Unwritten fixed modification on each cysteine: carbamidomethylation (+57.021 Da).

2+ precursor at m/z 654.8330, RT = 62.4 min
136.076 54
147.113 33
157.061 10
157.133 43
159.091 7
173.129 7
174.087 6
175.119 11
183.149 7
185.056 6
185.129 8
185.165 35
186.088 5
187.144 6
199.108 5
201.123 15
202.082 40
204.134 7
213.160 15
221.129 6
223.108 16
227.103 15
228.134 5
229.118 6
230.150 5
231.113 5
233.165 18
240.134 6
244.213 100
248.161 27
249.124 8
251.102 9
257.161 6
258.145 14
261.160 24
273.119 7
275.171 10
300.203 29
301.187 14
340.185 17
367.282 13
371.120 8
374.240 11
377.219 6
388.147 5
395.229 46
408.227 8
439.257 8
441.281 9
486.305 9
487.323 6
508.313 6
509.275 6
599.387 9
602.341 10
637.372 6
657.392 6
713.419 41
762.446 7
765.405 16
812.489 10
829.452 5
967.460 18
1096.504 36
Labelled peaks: 175.119: y1, 602.341: y5, 765.405: y6, 967.460: y8, 1096.504: y9, 213.160: b2, 185.165: a2, 136.076: Imm-Y, 159.091: Imm-W
Suggested sequence: LVESDYGWIAR
Posterior probability: 99%
Mods: none
Molecular formula: C60H89N15O18
Monoisotopic mass: 1307.6510 Da
Error: +0.3 ppm
Intensity explained: 21%
Bonds covered: 5 of 10
Source protein: HEAT repeat domain containing protein (EHI_068630, C4LU53)
Organism: Entamoeba histolytica
Observed mass: 1307.651 Da
Order taken from the database: L1-V2, S4-D5, G7-A10

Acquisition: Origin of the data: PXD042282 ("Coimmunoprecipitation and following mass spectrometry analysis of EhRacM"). Species of origin: Entamoeba histolytica HM-1:IMSS. Conditions of this sample: strain: HM-1:IMSS; material: trophozoites; genotype: HA-EhRacM overexpression; treatment: DSP crosslinking; medium: BIS medium; extract: anti-HA co-immunoprecipitation eluate. Digestion of the proteins employed trypsin. Recorded on Orbitrap Fusion Lumos.